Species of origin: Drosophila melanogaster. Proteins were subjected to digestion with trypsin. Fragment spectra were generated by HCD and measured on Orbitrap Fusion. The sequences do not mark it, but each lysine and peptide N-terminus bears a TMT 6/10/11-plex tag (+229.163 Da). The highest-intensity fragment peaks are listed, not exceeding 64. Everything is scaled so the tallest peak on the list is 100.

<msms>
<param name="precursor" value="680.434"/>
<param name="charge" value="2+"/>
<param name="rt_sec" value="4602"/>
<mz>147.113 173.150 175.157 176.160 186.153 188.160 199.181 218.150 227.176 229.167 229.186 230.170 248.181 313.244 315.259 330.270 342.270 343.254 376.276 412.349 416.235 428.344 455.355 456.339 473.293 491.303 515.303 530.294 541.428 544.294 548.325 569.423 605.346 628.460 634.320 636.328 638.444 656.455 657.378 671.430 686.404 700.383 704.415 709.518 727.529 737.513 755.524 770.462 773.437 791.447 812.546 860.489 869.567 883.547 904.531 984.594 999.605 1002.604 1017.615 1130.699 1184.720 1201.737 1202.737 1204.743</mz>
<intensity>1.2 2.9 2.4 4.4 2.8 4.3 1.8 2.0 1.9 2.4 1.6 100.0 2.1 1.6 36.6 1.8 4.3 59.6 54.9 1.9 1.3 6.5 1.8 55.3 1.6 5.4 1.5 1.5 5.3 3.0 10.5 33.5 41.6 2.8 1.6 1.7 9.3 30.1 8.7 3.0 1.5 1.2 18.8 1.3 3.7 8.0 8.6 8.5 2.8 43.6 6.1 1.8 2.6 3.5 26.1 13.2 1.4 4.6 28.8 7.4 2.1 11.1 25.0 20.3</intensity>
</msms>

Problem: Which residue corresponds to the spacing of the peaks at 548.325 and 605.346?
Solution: Gap of 57.021 observed, consistent with residue mass 57.021 for glycine (G).

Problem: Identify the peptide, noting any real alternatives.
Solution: ILLSVGGDK
Probability: 99%

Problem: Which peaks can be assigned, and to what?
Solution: 376.28 y1, 491.30 y2, 548.33 y3, 605.35 y4, 704.42 y5, 791.45 y6, 904.53 y7, 1017.62 y8, 343.25 b1, 456.34 b2, 569.42 b3, 656.46 b4, 755.52 b5, 812.55 b6, 869.57 b7, 984.59 b8, 473.29 y2-18, 686.40 y5-18, 773.44 y6-18, 999.61 y8-18, 638.44 b4-18, 737.51 b5-18, 315.26 a1, 428.34 a2, 541.43 a3, 628.46 a4, 727.53 a5, 671.43 precursor-18(2+), 199.18 internal LL-28, 227.18 internal LL, 230.17 intact tag

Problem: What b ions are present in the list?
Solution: b1, b2, b3, b4, b5, b6, b7 and b8.

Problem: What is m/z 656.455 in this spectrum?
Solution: The peak at m/z 656.455 belongs to b4, i.e. the first 4 residues (ILLS), charge 1+.

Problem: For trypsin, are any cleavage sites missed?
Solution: The peptide contains none.